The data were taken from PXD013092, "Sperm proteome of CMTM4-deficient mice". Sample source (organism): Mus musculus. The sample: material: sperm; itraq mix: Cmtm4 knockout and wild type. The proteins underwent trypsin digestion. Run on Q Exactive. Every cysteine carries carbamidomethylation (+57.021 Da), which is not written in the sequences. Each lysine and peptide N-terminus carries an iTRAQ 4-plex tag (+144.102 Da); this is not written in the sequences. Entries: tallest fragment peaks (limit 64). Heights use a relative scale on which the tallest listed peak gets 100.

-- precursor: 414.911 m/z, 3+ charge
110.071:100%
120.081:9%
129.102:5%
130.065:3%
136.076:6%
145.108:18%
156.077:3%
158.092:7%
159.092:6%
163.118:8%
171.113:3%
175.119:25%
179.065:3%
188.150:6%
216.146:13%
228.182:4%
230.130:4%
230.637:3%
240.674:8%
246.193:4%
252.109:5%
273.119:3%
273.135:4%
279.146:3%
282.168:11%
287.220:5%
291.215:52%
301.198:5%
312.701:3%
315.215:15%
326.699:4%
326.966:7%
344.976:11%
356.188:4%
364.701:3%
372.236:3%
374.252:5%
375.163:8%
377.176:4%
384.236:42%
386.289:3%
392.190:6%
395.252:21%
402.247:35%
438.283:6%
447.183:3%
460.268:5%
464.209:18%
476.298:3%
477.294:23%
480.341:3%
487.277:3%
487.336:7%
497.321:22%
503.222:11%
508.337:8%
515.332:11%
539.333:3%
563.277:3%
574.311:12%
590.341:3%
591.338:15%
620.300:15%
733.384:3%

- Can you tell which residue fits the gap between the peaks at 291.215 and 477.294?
  The gap equals 186.079 and corresponds to tryptophan (W), which has a residue mass of 186.079.

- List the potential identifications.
  AVSLHNWK
Match confidence: 99%

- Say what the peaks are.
  110.07 immonium H, 145.11 tag ion, 159.09 immonium W, 188.15 a(1), 216.15 b(1), 230.64 y(2)-NH3++, 252.11 int HN, 287.22 a(2), 291.22 y(1), 315.22 b(2), 326.70 b(5)++, 356.19 y(4)-NH3++, 364.70 y(4)++, 374.25 a(3), 384.24 b(3)-H2O, 402.25 b(3), 460.27 y(2)-NH3, 477.29 y(2), 487.34 a(4), 497.32 b(4)-H2O, 515.33 b(4), 574.31 y(3)-NH3, 591.34 y(3)

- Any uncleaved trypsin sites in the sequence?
  No.

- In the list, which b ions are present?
  b1, b2, b3, b4 and b5.

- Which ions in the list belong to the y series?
  y1, y2, y3 and y4.